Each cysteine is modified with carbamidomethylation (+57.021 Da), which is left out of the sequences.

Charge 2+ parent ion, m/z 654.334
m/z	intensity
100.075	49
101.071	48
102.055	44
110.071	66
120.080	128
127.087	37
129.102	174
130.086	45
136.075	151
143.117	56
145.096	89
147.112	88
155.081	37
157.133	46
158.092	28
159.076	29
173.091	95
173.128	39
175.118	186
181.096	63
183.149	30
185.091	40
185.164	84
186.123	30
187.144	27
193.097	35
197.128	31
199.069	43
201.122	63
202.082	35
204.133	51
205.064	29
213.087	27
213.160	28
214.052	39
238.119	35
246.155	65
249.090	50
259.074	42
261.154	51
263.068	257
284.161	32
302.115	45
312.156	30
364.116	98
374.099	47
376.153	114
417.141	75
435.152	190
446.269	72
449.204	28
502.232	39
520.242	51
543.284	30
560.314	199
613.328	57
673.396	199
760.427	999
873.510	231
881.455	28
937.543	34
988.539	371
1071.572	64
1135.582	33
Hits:
1. ATM(+15.99)DISINSLAR: 0.99
Modifications: oxidation on M3 | Formula: C53H94N16O20S | Monoisotopic mass: 1306.6551 Da | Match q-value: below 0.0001 | Organism: Phaeodactylum tricornutum
Peak assignments: {"y1+": 175.118, "y2+": 246.155, "y4+": 446.269, "y5+": 560.314, "y6+": 673.396, "y7+": 760.427, "y8+": 873.510, "y9+": 988.539, "y10+": 1135.582, "b2+": 173.091, "b4+": 435.152, "y1-NH3+": 158.092, "y5-NH3+": 543.284, "y10-CH4SO+": 1071.572, "b2-H2O+": 155.081, "b3-H2O+": 302.115, "b4-H2O+": 417.141, "a2+": 145.096, "int(IS-CO)": 173.128, "int(IS)": 201.122, "int(NS)": 202.082, "int(TM(+15.99))": 249.090, "int(M(+15.99)D)": 263.068, "int(TM(+15.99)D)": 364.116, "int(M(+15.99)DI)": 376.153}

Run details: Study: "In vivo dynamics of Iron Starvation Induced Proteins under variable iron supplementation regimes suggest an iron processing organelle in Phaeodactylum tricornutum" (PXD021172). Sample: Phaeodactylum tricornutum. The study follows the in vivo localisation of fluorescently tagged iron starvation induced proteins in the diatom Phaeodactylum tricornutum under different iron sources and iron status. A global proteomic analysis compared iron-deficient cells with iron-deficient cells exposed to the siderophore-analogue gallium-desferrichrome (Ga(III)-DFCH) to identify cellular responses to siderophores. Recorded for this sample: material: cells. Protease used: trypsin. MS instrument: Q Exactive Plus.